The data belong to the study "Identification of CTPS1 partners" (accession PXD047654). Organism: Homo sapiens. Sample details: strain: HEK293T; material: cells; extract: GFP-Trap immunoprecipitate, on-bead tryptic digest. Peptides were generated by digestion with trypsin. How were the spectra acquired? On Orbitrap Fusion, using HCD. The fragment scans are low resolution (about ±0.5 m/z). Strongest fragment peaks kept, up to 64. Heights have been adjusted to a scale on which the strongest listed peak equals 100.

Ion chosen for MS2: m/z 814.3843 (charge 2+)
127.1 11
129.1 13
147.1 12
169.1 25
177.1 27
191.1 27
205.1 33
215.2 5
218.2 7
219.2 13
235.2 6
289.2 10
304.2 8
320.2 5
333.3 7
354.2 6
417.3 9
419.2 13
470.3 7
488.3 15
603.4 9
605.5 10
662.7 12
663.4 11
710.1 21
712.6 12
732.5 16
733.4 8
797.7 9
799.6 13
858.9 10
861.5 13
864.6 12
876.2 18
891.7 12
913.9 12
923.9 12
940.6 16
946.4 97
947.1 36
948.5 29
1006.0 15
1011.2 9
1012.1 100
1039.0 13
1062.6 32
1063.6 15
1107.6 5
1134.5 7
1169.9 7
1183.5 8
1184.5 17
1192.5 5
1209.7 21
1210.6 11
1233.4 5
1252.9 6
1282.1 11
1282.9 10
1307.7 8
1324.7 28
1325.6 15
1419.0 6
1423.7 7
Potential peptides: {"GFVDFNSEEDAKAAK": "99%"}
Modifications: none | Theoretical neutral mass: 1626.7526 Da | Mass error: +0.9 ppm | Cleavages seen: 13 of 14 | Species: Homo sapiens | Specificity: one end was not made by the enzyme
Ions assigned:
y1	147.1
y2	218.2
y3	289.2
y4	417.3
y5	488.3
y6	603.4
y7	732.5
y8	861.5
y9	948.5
y10	1062.6
y11	1209.7
y11^2	605.5
y12	1324.7
y13	1423.7
y13^2	712.6
b2	205.1
b3	304.2
b4	419.2
y1-H2O	129.1
y5-H2O	470.3
y11-NH3	1192.5
y12-NH3	1307.7
a2	177.1
a11	1183.5
y7 13C	733.4
y10 13C	1063.6
y11 13C	1210.6
y12 13C	1325.6